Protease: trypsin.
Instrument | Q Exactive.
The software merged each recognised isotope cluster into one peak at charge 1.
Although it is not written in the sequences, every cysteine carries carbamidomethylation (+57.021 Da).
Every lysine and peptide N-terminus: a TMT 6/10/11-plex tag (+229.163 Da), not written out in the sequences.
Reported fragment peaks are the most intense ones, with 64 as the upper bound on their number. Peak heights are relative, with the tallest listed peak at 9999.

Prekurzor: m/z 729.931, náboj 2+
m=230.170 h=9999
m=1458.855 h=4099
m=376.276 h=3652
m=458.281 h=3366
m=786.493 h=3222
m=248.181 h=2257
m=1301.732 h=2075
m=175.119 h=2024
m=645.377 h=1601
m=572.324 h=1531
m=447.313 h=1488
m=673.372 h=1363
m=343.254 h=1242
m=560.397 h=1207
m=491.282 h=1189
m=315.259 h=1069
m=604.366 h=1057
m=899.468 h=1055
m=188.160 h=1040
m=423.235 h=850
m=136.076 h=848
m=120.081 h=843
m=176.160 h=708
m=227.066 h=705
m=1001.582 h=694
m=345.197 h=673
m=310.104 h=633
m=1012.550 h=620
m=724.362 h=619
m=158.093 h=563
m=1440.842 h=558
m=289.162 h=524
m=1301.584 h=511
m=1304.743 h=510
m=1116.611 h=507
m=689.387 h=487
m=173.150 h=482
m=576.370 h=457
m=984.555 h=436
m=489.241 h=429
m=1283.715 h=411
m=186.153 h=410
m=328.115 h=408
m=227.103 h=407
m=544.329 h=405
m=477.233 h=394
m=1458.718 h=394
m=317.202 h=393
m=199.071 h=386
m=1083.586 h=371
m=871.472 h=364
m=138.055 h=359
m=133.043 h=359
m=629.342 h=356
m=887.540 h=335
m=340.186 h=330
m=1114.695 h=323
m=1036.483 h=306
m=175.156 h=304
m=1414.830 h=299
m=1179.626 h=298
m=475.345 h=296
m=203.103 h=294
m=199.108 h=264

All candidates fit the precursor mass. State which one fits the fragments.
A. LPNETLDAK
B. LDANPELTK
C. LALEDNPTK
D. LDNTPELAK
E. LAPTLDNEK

Answer: D
b and y ions matched: 6 for A, 6 for B, 4 for C, 14 for D and 4 for E.

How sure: 0.99
Peak assignments: 230.170: whole tag | 1458.855: prec | 376.276: y1 | 458.281: b2 | 786.493: y5 | 645.377: a4 | 572.324: b3 | 447.313: y2 | 673.372: b4 | 343.254: b1 | 560.397: y3 | 315.259: a1 | 899.468: b6 | 1001.582: y7 | 1012.550: b7 | 1116.611: y8 | 984.555: y7-NH3 | 544.329: a3 | 1083.586: b8 | 871.472: a6 | 887.540: y6 | 340.186: int(PEL)